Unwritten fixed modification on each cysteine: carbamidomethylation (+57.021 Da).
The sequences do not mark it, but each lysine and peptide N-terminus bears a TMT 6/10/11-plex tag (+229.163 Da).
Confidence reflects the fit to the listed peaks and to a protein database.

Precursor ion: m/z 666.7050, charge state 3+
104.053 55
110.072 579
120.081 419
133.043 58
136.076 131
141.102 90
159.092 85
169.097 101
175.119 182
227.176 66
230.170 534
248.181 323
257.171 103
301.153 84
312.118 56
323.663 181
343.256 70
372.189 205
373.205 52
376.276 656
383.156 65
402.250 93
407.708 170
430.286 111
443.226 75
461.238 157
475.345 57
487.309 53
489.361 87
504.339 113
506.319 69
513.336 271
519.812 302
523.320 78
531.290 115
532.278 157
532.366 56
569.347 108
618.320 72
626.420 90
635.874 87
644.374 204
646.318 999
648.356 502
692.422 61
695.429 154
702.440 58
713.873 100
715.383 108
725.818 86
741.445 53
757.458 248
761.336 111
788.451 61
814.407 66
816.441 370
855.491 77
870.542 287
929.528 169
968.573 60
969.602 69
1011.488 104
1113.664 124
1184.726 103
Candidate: ACANPAAGSVILLENLR
Estimated probability: 0.99
Molecular formula: C83[13C]4H149N24[15N]O26S
Theoretical neutral mass: 1997.0931 Da
Precursor mass error: +0.0 ppm
Explained intensity: 33%
Bond coverage: 12 of 16
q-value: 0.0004
Protein match: Phosphoglycerate kinase 1 (PGK1, P00558)
Position in protein: 107-123
Organism: Homo sapiens
Precursor neutral mass: 1997.093 Da
Stretches of unproven order: A1-C2, P5-A6, G8-S9, N15-L16
Matched peaks: [(133.043, "immonium C(cam)"), (175.119, "y1"), (230.170, "intact tag"), (402.250, "y3"), (443.226, "b2-H2O"), (461.238, "b2"), (531.290, "y4"), (532.278, "b3"), (618.320, "a4"), (644.374, "y5"), (646.318, "b4"), (757.458, "y6"), (814.407, "b6"), (870.542, "y7"), (969.602, "y8"), (1011.488, "b9-H2O"), (1113.664, "y10")]
Another precursor seems to contribute: FVGDPALVLNDIHK, 3+, precursor 666.06. Ions: y1 376.276, y2 513.336, y3 626.420, b4 648.356, y4 741.445, b6 816.441, y5 855.491, b7 929.528, y6 968.573

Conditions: Sample species: Homo sapiens. The sample: run type: fraction series; material: synovial tissue; mixed groups: rheumatoid arthritis pools and osteoarthritis pools; extract: high pH reversed-phase peptide fraction. enzyme=trypsin. Spectra were recorded on Q Exactive using HCD fragmentation.